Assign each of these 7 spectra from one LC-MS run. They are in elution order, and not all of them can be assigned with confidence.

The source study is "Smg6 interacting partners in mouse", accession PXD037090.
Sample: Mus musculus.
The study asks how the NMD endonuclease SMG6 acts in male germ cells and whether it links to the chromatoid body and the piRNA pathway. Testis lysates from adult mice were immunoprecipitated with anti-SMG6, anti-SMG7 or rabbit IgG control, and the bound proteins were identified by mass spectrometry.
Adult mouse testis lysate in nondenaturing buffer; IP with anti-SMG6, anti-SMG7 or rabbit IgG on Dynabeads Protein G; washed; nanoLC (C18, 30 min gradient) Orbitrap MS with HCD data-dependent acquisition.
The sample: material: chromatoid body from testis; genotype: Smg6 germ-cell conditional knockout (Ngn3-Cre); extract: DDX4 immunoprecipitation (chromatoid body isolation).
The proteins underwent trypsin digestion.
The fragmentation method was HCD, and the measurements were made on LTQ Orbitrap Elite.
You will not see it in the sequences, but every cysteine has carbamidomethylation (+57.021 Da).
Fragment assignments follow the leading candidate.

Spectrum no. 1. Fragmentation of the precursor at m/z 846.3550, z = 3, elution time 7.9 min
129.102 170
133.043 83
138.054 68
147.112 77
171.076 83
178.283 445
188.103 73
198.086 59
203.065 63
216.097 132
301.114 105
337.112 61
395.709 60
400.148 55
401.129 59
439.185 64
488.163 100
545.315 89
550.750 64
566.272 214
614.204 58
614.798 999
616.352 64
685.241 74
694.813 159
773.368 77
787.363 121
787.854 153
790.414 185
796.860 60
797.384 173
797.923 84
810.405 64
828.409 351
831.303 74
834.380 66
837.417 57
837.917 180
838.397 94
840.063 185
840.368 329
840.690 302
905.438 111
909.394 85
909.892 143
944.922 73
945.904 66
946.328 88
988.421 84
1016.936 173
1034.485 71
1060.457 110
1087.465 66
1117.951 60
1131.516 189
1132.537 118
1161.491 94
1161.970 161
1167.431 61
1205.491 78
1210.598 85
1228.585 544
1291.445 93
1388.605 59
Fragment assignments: 129.102: y1-H2O | 133.043: imm. C(cam) | 147.112: y1 | 188.103: a2 | 198.086: b2-H2O | 203.065: internal SD | 216.097: b2 | 301.114: internal N(+0.98)GQ | 395.709: y8 2+ | 400.148: b4-H2O | 401.129: b4-NH3 | 439.185: internal PPED | 488.163: b5-NH3 | 545.315: y5 | 566.272: y11 2+ | 614.798: y12 2+ | 616.352: y6 | 694.813: y13 2+ | 787.363: y15 2+ | 790.414: y8 | 831.303: b9-H2O | 840.690: precursor-NH3 3+ | 905.438: y9 | 909.394: y17 2+ | 909.892: y17 2+ 13C | 944.922: y18 2+ | 946.328: b10-H2O | 988.421: y19 2+ | 1016.936: y20 2+ | 1034.485: y10 | 1060.457: y21 2+ | 1117.951: y22 2+ | 1131.516: y11 | 1161.491: y23 2+ | 1210.598: y12-H2O | 1228.585: y12 | 1291.445: b13-H2O | 1388.605: y13
Best match: QSSDSGSAEN(+0.98)GQCPPEDSSAGANRK
Chance of being right: 90%
Could also be: QSSDSGSAENGQ(+0.98)CPPEDSSAGANRK, 5%
Same sequence; the site is what is uncertain.
Precursor error: +2.5 ppm; Intensity explained: 62%; Protein: Zinc phosphodiesterase ELAC protein 2 (Elac2, Q80Y81); Position in protein: 203-227; Protein's organism: Mus musculus; Neutral mass: 2536.043 Da; Order taken from the database: Q1-S2, E9-N10, G11-Q12, G21-R24

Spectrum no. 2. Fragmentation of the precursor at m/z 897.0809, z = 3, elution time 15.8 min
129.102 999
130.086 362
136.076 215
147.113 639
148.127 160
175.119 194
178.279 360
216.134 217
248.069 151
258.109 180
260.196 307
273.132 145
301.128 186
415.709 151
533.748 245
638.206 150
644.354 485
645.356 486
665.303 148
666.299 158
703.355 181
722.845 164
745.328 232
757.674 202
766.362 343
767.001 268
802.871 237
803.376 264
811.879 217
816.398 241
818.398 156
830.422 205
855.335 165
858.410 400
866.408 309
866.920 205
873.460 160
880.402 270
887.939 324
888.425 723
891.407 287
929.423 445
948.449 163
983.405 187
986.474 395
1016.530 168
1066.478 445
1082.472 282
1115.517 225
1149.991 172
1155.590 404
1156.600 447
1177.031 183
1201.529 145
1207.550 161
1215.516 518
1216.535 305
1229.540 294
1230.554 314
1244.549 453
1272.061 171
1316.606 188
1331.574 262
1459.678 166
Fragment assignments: 129.102: y1-H2O | 130.086: y1-NH3 | 136.076: imm. Y | 147.113: y1 | 260.196: y2 | 533.748: y8 2+ | 665.303: y5 | 666.299: b11 2+ | 722.845: y11 2+ | 745.328: b6 | 766.362: y6 | 802.871: b13-H2O 2+ | 803.376: b13-NH3 2+ | 811.879: b13 2+ | 830.422: a7 | 858.410: b7 | 880.402: b14 2+ | 929.423: y7 | 986.474: b8 | 1066.478: y8 | 1115.517: b9 | 1229.540: y9 | 1230.554: y9 13C | 1244.549: b10 | 1331.574: b11 | 1459.678: b12
Best match: GLREECLQEESKYHYTNCMIK isolated at M+1
Chance of being right: 99%
Could also be: none
Intensity explained: 47%; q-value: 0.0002; Protein: Intraflagellar transport protein 81 homolog (Ift81, O35594); Position in protein: 552-572; Protein's organism: Mus musculus; Neutral mass: 2688.221 Da (M+1 peak); Order taken from the database: G1-C6, N17-M19

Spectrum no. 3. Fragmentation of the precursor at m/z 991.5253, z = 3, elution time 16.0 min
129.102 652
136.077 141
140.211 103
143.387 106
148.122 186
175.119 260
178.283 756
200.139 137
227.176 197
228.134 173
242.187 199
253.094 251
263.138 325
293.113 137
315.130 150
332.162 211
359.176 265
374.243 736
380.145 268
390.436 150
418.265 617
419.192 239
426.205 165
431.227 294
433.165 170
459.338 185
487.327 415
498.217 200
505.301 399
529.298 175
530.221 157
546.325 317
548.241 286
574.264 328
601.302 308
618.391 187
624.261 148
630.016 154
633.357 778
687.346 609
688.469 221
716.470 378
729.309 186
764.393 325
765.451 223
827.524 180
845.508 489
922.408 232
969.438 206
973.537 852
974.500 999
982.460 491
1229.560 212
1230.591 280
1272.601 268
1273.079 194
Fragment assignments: 175.119: y1 | 227.176: b2 | 374.243: b3 | 487.327: b4 | 973.537: y9
Best match: LLFIFLLGHDIDFGHMEAVNLLSSNR isolated at M+1
Chance of being right: 55%
Could also be: none
Neutral mass: 2971.554 Da (M+1 peak)

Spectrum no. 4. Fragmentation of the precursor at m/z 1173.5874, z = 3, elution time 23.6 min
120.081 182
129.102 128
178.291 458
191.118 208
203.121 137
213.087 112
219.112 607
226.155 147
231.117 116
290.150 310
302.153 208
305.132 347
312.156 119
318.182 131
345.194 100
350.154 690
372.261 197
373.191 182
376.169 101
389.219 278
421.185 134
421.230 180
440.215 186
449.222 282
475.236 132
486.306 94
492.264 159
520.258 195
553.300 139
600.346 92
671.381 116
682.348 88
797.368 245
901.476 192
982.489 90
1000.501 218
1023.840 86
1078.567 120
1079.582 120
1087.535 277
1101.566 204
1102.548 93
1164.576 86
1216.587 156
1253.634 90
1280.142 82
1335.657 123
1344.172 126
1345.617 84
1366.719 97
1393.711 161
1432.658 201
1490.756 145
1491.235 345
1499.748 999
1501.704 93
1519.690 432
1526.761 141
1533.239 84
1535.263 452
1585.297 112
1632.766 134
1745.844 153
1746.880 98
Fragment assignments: 120.081: imm. F | 129.102: y1-H2O | 191.118: a2 | 203.121: internal MV-CO | 213.087: internal PD | 219.112: b2 | 226.155: internal PK | 231.117: internal MV | 302.153: internal AMV | 312.156: internal PDV | 350.154: b3 | 372.261: y3 | 373.191: internal AMVA | 421.230: a4 | 440.215: internal PDVQ | 449.222: b4 | 486.306: y4 | 492.264: a5 | 520.258: b5 | 553.300: internal PDVQI | 600.346: y5 | 671.381: y6 | 901.476: y8 | 1000.501: y19-NH3 2+ | 1087.535: y10 | 1101.566: y21 2+ | 1216.587: y11 | 1280.142: y24 2+ | 1335.657: y25-NH3 2+ | 1344.172: y25 2+ | 1345.617: y12 | 1393.711: y26 2+ | 1432.658: y13 | 1490.756: y28-H2O 2+ | 1491.235: y28-NH3 2+ | 1499.748: y28 2+ | 1519.690: y14 | 1526.761: y29-NH3 2+ | 1535.263: y29 2+ | 1632.766: y15 | 1745.844: y16
Best match: FAMVAPDVQIEDGKGTILISSEEGETEANNPKK isolated at M+1
Chance of being right: 99%
Could also be: none
Intensity explained: 72%; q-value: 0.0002; Protein: SUMO-activating enzyme subunit 2 (Uba2, Q9Z1F9); Position in protein: 471-503; Protein's organism: Mus musculus; Neutral mass: 3517.740 Da (M+1 peak); Order taken from the database: F1-A2, P6-D7, I10-D12, G13-I17, G24-E25, T26-E27, P31-K33

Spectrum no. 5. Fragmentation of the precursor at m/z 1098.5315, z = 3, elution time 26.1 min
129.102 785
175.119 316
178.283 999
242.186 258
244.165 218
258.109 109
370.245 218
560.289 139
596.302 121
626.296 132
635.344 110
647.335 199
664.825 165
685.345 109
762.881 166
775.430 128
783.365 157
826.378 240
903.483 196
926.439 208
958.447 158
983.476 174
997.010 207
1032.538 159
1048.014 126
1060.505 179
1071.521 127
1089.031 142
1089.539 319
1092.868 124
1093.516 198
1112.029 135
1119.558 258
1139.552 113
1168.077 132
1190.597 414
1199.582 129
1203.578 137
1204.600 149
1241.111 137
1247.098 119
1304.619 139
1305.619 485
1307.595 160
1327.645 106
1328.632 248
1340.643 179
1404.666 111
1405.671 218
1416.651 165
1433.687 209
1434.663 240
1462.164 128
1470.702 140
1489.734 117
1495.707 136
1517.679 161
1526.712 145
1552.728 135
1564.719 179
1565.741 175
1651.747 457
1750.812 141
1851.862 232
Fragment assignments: 175.119: y1 | 242.186: b2 | 258.109: internal QE | 370.245: b3 | 560.289: y9 2+ | 596.302: b5-H2O | 647.335: y5 | 664.825: b12 2+ | 685.345: b6 | 762.881: b14-H2O 2+ | 775.430: y6 | 783.365: b7-NH3 | 826.378: y14 2+ | 903.483: y7 | 926.439: y16 2+ | 958.447: b9 | 1032.538: y8 | 1060.505: y28 3+ | 1071.521: b10 | 1119.558: y9 | 1168.077: y20 2+ | 1190.597: y10 | 1199.582: b11 | 1203.578: y21 2+ | 1247.098: y22 2+ | 1304.619: y23 2+ | 1305.619: y11 | 1328.632: b12 | 1404.666: y25 2+ | 1416.651: y12-NH3 | 1433.687: y12 | 1462.164: y26 2+ | 1517.679: y27-NH3 2+ | 1564.719: y13 | 1651.747: y14 | 1750.812: y15 | 1851.862: y16
Best match: IKQDEADSALQEITVSMQDASEQKTELER isolated at M+1
Chance of being right: 99%
Could also be: none
Intensity explained: 55%; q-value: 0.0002; Protein: Cytoplasmic dynein 2 heavy chain 1 (Dync2h1, Q45VK7); Position in protein: 2926-2954; Protein's organism: Mus musculus; Neutral mass: 3292.573 Da (M+1 peak); Order taken from the database: E5-A6, T25-E28

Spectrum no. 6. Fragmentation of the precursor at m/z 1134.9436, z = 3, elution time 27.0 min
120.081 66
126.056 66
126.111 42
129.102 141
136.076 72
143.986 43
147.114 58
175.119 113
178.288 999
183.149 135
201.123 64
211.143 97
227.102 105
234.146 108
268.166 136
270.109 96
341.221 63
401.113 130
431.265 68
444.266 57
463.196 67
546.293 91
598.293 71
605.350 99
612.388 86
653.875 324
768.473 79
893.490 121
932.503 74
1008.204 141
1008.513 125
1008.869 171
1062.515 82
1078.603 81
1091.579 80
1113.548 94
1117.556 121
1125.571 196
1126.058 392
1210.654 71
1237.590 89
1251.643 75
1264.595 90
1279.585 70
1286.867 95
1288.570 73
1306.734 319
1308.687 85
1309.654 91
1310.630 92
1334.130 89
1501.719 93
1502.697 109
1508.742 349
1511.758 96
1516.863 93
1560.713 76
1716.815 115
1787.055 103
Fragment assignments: 129.102: y1-H2O | 147.114: y1 | 268.166: b3 | 431.265: y4 | 546.293: y5 | 605.350: y11 2+ | 653.875: y12 2+ | 893.490: y17 2+ | 1306.734: y12 | 1511.758: y29 2+ | 1516.863: y14
Best match: GIPLPTGDTSPEPELLPGDPLPPPKEVIN(+0.98)GNIK
Chance of being right: 90%
Could also be: none
Precursor error: +3.5 ppm; Intensity explained: 21%; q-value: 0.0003; Protein: Eukaryotic translation initiation factor 3 subunit G (Eif3g, Q9Z1D1); Position in protein: 33-65; Protein's organism: Mus musculus; Neutral mass: 3401.809 Da; Order taken from the database: G1-P3, P5-L16, P17-D19, P20-L21, P23-I28, G30-I32

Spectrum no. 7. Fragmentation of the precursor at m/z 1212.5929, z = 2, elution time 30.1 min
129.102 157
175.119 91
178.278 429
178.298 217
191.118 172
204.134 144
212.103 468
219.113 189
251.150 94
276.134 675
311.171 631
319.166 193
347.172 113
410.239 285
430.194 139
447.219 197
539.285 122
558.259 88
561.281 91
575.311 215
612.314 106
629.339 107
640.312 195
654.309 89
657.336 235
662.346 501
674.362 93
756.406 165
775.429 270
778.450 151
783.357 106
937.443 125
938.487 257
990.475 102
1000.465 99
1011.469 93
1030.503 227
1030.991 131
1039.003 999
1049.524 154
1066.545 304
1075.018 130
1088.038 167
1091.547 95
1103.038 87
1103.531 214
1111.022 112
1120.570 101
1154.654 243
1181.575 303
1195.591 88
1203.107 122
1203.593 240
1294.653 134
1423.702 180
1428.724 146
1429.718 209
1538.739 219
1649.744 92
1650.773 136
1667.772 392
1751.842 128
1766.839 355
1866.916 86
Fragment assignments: 129.102: y1-H2O | 191.118: a2 | 204.134: y2 | 212.103: internal PN | 219.113: b2 | 276.134: b3 | 311.171: internal PNV | 319.166: y3 | 347.172: b4 | 410.239: internal PNVV | 430.194: y4-NH3 | 447.219: y4 | 539.285: internal PNVVE | 558.259: b6 | 575.311: y5 | 629.339: a7 | 640.312: b7-NH3 | 654.309: internal PNVVED | 657.336: b7 | 662.346: y6 | 756.406: b8 | 775.429: y7 | 938.487: y8 | 990.475: y17 2+ | 1000.465: b10 | 1030.503: y18-NH3 2+ | 1039.003: y18 2+ | 1049.524: y9-NH3 | 1066.545: y9 | 1103.038: y20 2+ | 1103.531: y20 2+ 13C | 1181.575: y10 | 1203.593: precursor-NH3 2+ | 1294.653: y11 | 1423.702: y12 | 1538.739: y13 | 1649.744: y14-H2O | 1650.773: y14-NH3 | 1667.772: y14 | 1766.839: y15
Best match: AFGAPNVVEDEIDQYLSKQDGK isolated at M+1
Chance of being right: 99%
Could also be: none
Intensity explained: 75%; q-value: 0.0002; Protein: Nuclear protein localization protein 4 homolog (Nploc4, P60670); Position in protein: 99-120; Protein's organism: Mus musculus; Neutral mass: 2423.171 Da (M+1 peak); Order taken from the database: A1-F2, G21-K22